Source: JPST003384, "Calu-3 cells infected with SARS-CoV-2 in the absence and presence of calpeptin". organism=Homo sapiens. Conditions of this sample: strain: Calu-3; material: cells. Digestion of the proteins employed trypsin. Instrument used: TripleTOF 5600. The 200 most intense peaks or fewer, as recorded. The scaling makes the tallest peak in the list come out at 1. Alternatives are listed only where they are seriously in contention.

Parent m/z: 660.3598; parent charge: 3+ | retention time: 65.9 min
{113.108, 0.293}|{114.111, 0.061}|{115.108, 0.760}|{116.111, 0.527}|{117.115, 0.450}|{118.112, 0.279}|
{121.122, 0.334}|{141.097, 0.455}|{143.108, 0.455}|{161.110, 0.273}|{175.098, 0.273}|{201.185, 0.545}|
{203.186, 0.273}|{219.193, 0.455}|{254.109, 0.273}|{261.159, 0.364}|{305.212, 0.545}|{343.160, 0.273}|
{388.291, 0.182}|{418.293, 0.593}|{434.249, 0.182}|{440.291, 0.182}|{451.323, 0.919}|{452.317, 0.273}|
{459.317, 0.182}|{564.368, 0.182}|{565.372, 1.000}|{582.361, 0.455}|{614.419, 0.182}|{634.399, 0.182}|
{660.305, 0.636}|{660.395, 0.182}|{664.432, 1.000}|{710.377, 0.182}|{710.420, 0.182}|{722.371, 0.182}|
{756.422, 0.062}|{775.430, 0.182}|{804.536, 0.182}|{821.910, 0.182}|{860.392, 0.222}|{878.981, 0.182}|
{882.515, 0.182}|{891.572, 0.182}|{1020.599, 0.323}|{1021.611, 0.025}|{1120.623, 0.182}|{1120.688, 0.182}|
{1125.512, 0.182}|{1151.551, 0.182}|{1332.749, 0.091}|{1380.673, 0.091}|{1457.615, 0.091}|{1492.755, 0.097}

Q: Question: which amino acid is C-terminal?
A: K, that is, lysine.

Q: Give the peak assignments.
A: 451.323 y1 +K[iTRAQ8plex] | 582.361 y2 +M | 860.392 y4 +C[Methylthio]E | 418.293 b1 +[iTRAQ8plex]-L | 565.372 b2 +F | 664.432 b3 +V | 891.572 b5 +IN | 1020.599 b6 +E | 1380.673 b9-NH3 | 343.160 int. NEV | 305.212 tag ion | 113.108 tag reporter | 114.111 tag reporter | 115.108 tag reporter | 116.111 tag reporter | 117.115 tag reporter | 118.112 tag reporter | 121.122 tag reporter | 1021.611 b6 M+1

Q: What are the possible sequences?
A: [iTRAQ8plex]-LFVINEVC[Methylthio]EMK[iTRAQ8plex] 99%

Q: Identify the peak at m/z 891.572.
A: The ion observed at m/z 891.572 is b5. It represents the first 5 residues (LFVIN), charge 1+.

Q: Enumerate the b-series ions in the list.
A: b1, b2, b3, b5 and b6.

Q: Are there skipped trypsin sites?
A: No missed cleavages.

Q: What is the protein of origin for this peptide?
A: Ribosome biogenesis protein BRX1 homolog (BRIX1, Q8TDN6), residues 100 to 110.